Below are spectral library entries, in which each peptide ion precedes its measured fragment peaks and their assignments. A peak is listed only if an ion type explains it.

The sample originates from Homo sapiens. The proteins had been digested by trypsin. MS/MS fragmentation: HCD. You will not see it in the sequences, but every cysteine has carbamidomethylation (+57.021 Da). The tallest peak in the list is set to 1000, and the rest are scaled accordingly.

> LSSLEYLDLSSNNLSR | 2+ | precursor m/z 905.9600
136.0762(138) Imm-Y | 173.1290(146) a2 | 175.1196(172) y1 | 201.1241(243) b2 | 243.1353(135) LE internal | 249.1606(126) YL-CO internal | 262.1518(110) y2 | 270.1455(384) b3-H2O | 277.1550(54) YL internal | 288.1562(89) b3 |
315.1673(121) NLS internal | 330.1686(75) SLE internal | 383.2297(50) b4-H2O | 406.1983(97) LEY internal | 417.1986(127) SSLE internal | 489.2781(90) y4 | 530.2796(81) b5 | 675.3369(107) b6-H2O | 690.3572(293) y6 | 693.3442(50) b6 |
777.3870(715) y7 | 890.4689(466) y8 | 988.4739(53) y9-NH3 | 1005.4993(1000) y9 | 1118.5865(561) y10 | 1281.6448(549) y11 | 1410.6968(205) y12
Match confidence: high, 90%